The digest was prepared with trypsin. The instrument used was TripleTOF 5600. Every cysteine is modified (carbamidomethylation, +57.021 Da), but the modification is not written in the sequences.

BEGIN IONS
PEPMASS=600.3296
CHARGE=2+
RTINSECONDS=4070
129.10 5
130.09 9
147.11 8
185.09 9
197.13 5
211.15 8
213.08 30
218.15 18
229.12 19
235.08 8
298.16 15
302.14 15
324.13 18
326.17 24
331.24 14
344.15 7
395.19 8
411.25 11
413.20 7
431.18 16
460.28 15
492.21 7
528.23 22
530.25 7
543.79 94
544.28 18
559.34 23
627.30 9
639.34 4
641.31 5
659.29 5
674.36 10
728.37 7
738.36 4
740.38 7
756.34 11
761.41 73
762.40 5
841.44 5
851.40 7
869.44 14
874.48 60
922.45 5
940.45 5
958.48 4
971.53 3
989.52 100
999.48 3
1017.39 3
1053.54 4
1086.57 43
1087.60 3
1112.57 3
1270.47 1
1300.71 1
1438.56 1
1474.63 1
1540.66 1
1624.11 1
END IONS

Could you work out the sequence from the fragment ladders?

The precursor at m/z 600.3296, charge 2+, has a neutral mass of 1198.645 Da.

y ladder, read from the C-terminal end, beginning with water plus a proton (19.018):
y2 218.15: +199.13 = a gap that could be A + K
y3 331.24: +113.09 = L/I
y4 460.28: +129.04 = E
y5 559.34: +99.06 = V
y6 674.36: +115.02 = D
y7 761.41: +87.05 = S
y8 874.48: +113.07 = L/I
y9 989.52: +115.04 = D
y10 1086.57: +97.05 = P
What is left from the last y ion to MH+: 113.08 = L/I

b fragments, read from the N-terminus, starting with one proton (1.007):
b2 211.15: +210.14 = a gap that could be L/I + P
b3 326.17: +115.02 = D
b(n) 641.31: +315.14 = a gap that could be E + W
b(n) 740.38: +99.07 = V
b(n) 869.44: +129.06 = E
What remains between the final b ion and the whole peptide (MH+, less water)? 312.20 = tentatively R + R

What the steps support is LPDLSDVEL<gap 199.13>; they leave the rest open. Mass does not tell L from I, so L stands for either.

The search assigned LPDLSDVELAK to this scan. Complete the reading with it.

AK accounts for the 199.13 gap (calc. 199.132).
The peptide's calculated mass is 1198.645 Da.

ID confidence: 0.99
Fragment annotation: 129.10 y1-H2O, 130.09 y1-NH3, 211.15 b2, 218.15 y2, 229.12 internal DL, 302.14 internal SDV, 326.17 b3, 331.24 y3, 344.15 internal DVE, 431.18 internal DLSD, 460.28 y4, 543.79 y10^2+, 559.34 y5, 627.30 internal PDLSDV, 641.31 b6, 674.36 y6, 740.38 b7, 761.41 y7, 841.44 a8, 851.40 b8-H2O, 869.44 b8, 874.48 y8, 989.52 y9, 1053.54 b10, 1086.57 y10